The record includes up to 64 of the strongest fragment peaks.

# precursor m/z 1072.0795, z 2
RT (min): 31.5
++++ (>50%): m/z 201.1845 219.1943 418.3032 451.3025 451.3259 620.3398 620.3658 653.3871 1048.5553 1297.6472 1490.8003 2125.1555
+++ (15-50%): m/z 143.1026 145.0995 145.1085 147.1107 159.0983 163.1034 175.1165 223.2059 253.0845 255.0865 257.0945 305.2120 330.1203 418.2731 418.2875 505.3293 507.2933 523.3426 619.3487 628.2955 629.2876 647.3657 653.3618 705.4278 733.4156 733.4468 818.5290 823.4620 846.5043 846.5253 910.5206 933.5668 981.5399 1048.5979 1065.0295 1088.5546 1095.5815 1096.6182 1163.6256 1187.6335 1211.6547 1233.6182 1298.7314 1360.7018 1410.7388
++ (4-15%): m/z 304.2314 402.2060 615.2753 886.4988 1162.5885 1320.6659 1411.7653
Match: (+304.21)-ISDILSDNASGISDK(+304.21) (confident, 99%)
Molecular formula: C77[13C]14H155N23[15N]2O33 | Calculated mass: 2142.1630 Da | Precursor error: -8.6 ppm | Matched intensity: 41% | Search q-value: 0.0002 | Source protein: Glycosyltransferase (Ahy_B03g062857, A0A444ZVQ8) | Residues: 194-208 | Taxon: Arachis hypogaea | Neutral mass: 2142.144 Da | Order taken from the database: G11-I12, S13-D14
Assigned peaks: y1 = 451.3259 | y3 = 653.3871 | y5 = 823.4620 | y6 = 910.5206 | y7 = 981.5399 | y8 = 1095.5815 | y10 = 1297.6472 | y11 = 1410.7388 | b1 = 418.3032 | b2 = 505.3293 | b3 = 620.3658 | b4 = 733.4468 | b5 = 846.5253 | b6 = 933.5668 | b7 = 1048.5979 | b8 = 1162.5885 | b9 = 1233.6182 | b10 = 1320.6659 | b12 = 1490.8003 | b11-17 = 1360.7018 | a5 = 818.5290 | tag ion = 305.2120 | y11 13C = 1411.7653

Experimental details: Sample: Arachis hypogaea. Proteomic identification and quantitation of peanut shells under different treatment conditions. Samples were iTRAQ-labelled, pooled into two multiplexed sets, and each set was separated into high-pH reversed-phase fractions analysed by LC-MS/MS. The sample: run type: fraction series; material: shell; extract: high-pH reversed-phase peptide fraction; itraq channels: mixed treatment conditions. The sample was digested using trypsin. Which instrument? TripleTOF 5600.